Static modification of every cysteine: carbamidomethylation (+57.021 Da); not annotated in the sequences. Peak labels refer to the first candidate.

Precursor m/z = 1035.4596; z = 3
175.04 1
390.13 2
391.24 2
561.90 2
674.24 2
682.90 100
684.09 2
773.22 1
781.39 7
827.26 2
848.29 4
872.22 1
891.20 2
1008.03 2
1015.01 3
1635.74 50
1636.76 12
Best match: not identified
Neutral mass: 3103.357 Da

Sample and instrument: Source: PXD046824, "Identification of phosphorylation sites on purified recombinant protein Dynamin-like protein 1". Sample origin: Homo sapiens. Recorded for this sample: material: purified recombinant Drp1 protein; extract: in-gel trypsin digest. The measurements were made on Orbitrap Fusion. Fragments were measured at unit resolution, so match them within 0.5 m/z.